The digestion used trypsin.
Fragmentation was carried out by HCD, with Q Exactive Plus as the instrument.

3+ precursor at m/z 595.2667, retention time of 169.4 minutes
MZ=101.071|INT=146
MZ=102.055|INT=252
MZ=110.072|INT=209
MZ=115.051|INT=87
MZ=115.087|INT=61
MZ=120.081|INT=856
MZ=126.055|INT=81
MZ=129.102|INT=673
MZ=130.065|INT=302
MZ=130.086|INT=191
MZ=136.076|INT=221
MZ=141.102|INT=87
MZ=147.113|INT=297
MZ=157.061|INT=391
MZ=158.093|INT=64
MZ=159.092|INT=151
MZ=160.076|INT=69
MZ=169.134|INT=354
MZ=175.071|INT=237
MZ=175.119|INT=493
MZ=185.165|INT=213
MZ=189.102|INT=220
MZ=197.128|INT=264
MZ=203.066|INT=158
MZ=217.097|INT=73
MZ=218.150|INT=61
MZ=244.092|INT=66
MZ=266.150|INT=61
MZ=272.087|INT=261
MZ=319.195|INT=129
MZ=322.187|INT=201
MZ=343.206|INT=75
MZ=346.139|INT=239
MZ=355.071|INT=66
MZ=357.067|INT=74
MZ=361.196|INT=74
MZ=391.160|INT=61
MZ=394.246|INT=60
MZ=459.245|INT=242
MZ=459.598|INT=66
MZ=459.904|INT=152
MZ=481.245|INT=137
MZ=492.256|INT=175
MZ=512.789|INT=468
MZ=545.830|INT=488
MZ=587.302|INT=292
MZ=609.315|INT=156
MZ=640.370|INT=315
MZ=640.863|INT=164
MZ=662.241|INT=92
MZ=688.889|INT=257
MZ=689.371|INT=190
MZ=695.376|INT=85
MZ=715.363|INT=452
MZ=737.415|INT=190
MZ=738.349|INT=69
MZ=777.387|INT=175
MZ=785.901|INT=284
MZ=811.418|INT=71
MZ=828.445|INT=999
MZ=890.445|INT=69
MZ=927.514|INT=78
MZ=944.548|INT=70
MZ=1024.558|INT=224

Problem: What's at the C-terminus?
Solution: Arginine, symbol R.

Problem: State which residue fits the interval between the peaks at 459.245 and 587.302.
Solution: Observed difference: 128.057. Matching residue: glutamine (Q). Residue mass: 128.059.

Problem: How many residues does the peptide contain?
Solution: The peptide is 14 residues long.

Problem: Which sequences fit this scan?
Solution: SDS[Phospho]FENPVLQQHFR (highly likely); S[Phospho]DSFENPVLQQHFR (less likely)
Localization is not certain.

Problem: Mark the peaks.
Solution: 101.07: imm(Q); 102.06: imm(E); 110.07: imm(H); 120.08: imm(F); 158.09: y1-NH3+; 175.07: a2+; 175.12: y1+; 203.07: b2+; 272.09: b3-H3PO4+; 322.19: y2+; 391.16: internal FEN; 459.25: y3+; 512.79: y8++; 587.30: y4+; 662.24: b6-H3PO4+; 715.36: y5+; 811.42: y6-NH3+; 828.45: y6+; 927.51: y7+; 1024.56: y8+

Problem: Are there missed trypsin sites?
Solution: Missed cleavages: none.

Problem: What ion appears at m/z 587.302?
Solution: Peak m/z 587.302 -> y4+: the last 4 residues (QHFR), charge 1+.